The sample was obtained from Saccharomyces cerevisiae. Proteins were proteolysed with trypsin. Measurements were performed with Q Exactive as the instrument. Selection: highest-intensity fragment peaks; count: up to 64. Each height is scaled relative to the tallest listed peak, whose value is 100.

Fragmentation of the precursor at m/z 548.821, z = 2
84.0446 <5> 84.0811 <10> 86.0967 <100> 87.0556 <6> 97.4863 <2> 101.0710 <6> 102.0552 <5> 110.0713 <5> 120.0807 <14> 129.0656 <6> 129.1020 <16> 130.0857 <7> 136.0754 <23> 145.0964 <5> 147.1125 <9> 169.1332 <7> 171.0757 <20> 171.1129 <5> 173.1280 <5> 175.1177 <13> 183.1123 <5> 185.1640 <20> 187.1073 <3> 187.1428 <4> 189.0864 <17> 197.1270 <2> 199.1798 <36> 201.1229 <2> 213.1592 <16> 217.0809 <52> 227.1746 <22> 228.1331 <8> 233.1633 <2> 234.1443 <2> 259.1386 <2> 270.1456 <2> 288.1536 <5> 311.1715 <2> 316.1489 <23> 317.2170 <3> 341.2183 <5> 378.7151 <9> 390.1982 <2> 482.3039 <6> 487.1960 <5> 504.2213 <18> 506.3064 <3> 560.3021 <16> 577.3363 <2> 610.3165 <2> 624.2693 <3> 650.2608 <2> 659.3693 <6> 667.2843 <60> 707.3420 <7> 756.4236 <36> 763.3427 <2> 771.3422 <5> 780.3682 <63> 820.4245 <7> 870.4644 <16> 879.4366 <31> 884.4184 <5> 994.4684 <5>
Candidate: LLNPVGLQDK
Confidence: near certain
Modified residues: none | Theoretical neutral mass: 1095.6288 Da | Matched intensity: 39% | Cleavages seen: 6 of 9 | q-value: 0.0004 | Order taken from the database: G6-L7, Q8-D9
Fragment matches:
84.0446 <5>(immonium Q-NH3) 84.0811 <10>(immonium K-NH3) 86.0967 <100>(immonium L/I) 87.0556 <6>(immonium N) 97.4863 <2>(unknown) 101.0710 <6>(immonium Q) 102.0552 <5>(unknown) 110.0713 <5>(unknown) 120.0807 <14>(unknown) 129.0656 <6>(unknown) 129.1020 <16>(y1-H2O) 130.0857 <7>(y1-NH3) 136.0754 <23>(unknown) 145.0964 <5>(unknown) 147.1125 <9>(y1) 169.1332 <7>(unknown) 171.0757 <20>(unknown) 171.1129 <5>(unknown) 173.1280 <5>(unknown) 175.1177 <13>(unknown) 183.1123 <5>(unknown) 185.1640 <20>(unknown) 187.1073 <3>(unknown) 187.1428 <4>(unknown) 189.0864 <17>(unknown) 197.1270 <2>(unknown) 199.1798 <36>(a2) 201.1229 <2>(unknown) 213.1592 <16>(unknown) 217.0809 <52>(unknown) 227.1746 <22>(b2) 228.1331 <8>(unknown) 233.1633 <2>(unknown) 234.1443 <2>(unknown) 259.1386 <2>(unknown) 270.1456 <2>(unknown) 288.1536 <5>(unknown) 311.1715 <2>(int(NPV)) 316.1489 <23>(unknown) 317.2170 <3>(unknown) 341.2183 <5>(b3) 378.7151 <9>(y7(2+)) 390.1982 <2>(y3) 482.3039 <6>(unknown) 487.1960 <5>(unknown) 504.2213 <18>(unknown) 506.3064 <3>(unknown) 560.3021 <16>(y5) 577.3363 <2>(b6-NH3) 610.3165 <2>(int(PVGLQD)) 624.2693 <3>(unknown) 650.2608 <2>(unknown) 659.3693 <6>(y6) 667.2843 <60>(unknown) 707.3420 <7>(unknown) 756.4236 <36>(y7) 763.3427 <2>(unknown) 771.3422 <5>(unknown) 780.3682 <63>(unknown) 820.4245 <7>(unknown) 870.4644 <16>(y8) 879.4366 <31>(unknown) 884.4184 <5>(unknown) 994.4684 <5>(unknown)